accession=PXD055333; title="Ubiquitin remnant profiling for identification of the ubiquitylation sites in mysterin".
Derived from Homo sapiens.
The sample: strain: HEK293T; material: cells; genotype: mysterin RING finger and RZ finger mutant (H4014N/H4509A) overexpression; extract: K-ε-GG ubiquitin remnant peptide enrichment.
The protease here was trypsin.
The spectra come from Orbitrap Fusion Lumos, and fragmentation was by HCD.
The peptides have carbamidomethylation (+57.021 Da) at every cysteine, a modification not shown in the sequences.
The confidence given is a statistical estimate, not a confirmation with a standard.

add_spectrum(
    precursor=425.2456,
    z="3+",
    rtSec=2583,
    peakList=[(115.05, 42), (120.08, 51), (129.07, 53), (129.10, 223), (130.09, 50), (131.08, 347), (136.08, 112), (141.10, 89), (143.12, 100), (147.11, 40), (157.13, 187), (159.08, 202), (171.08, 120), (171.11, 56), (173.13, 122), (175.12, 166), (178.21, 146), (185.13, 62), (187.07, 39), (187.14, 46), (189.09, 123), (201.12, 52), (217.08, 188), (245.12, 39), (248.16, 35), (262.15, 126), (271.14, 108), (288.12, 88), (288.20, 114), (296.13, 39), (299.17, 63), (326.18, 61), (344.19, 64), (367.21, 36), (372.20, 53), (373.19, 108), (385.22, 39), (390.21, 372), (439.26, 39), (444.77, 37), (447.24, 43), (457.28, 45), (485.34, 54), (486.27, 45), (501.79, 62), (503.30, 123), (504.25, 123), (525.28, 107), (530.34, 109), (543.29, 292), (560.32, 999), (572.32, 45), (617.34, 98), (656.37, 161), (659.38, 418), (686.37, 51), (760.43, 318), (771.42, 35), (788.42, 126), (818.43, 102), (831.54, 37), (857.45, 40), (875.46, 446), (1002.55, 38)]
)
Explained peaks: y1+ +R (175.12) | y2+ +S (262.15) | y3+ +Q (390.21) | y4+ +L (503.30) | y5+ +G (560.32) | y6+ +V (659.38) | y7+ +T (760.43) | y8++ +K(+114.04) (501.79) | b2+ +SA (159.08) | y2-NH3+ (245.12) | y3-H2O+ (372.20) | y3-NH3+ (373.19) | y4-NH3+ (486.27) | y5-NH3+ (543.29) | b5-H2O++ (299.17) | a2+ (131.08) | internal-GL-CO (143.12) | internal-AI-CO (157.13) | internal-GL (171.11) | internal-TV-CO (173.13) | internal-AI (185.13) | internal-TV (201.12) | internal-K(+114.04)T-H2O (326.18) | internal-K(+114.04)T (344.19) | internal-IK(+114.04)T-H2O (439.26) | internal-IK(+114.04)T (457.28)
Assignment: SAIK(+114.04)TVGLQSR, probability 99%
Mods: a diglycine remnant of ubiquitin on K4 | Formula: C53H96N18O18 | Explained intensity: 57% | Backbone bonds with an ion: 9 of 10